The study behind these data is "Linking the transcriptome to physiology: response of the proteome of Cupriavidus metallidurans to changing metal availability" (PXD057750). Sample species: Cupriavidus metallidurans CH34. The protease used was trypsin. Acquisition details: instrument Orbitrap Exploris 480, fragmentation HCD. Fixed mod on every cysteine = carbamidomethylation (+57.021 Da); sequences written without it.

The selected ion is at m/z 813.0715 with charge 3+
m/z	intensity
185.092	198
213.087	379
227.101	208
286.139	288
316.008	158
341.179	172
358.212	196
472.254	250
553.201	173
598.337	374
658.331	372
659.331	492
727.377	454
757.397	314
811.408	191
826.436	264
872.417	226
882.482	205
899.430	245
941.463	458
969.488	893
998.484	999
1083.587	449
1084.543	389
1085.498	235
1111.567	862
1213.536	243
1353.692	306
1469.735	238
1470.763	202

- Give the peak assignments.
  {"y3 +NPK": 358.21, "y4 +N": 472.25, "y5 +W": 658.33, "y6 +V": 757.40, "y7 +D": 872.42, "y8 +P": 969.49, "y10 +ED": 1213.54, "b5": 598.34, "b6 +E": 727.38, "b7 +V": 826.44, "b8 +N[Deamidated]": 941.46, "b9 +G": 998.48, "b10 +L": 1111.57, "b12 +LE": 1353.69, "y3-NH3": 341.18, "int(DP-CO)": 185.09, "int(DP)": 213.09, "int(N[Deamidated]GL)": 286.14}

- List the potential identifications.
  VNRLDEVN[Deamidated]GLLEDPDVWNNPK, secure

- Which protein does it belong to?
  Peptide chain release factor 2 (prfB, Q1LPK4), residues 23 to 43.